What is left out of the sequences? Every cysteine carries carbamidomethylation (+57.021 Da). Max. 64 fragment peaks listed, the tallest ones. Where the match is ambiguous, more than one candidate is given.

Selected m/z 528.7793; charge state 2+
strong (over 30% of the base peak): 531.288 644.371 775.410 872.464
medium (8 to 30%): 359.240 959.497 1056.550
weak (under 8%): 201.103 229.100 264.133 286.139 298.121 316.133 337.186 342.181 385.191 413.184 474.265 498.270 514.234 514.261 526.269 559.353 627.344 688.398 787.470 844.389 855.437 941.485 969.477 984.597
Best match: PSPMIGDLAR, probability 0.99
PTMs: none
Calculated monoisotopic mass: 1055.5434 Da
From protein: Conserved hypothetical membrane protein (CCNA_01724, A0A0H3C8N5)
Protein positions: 123-132
Measured neutral mass: 1055.544 Da
Peptide ends: one end was not made by the enzyme
Ions assigned:
int PM-28	201.103
int PM	229.100
b(3)-18	264.133
int IGD	286.139
int SPM-18	298.121
int SPM	316.133
int PMI	342.181
y(3)	359.240
a(4)	385.191
b(4)	413.184
y(4)	474.265
a(5)	498.270
int PMIGD	514.234
y(5)-17	514.261
b(5)	526.269
y(5)	531.288
y(6)-17	627.344
y(6)	644.371
y(7)	775.410
y(8)-17	855.437
y(8)	872.464
y(9)-18	941.485
y(9)	959.497
p	1056.550

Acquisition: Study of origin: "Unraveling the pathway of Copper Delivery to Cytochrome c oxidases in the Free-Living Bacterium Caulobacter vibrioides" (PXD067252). The sample was prepared from Caulobacter vibrioides NA1000. Recorded for this sample: strain: NA1000; material: whole cells. Proteolytic enzyme: trypsin. Instrument for these spectra: timsTOF Pro.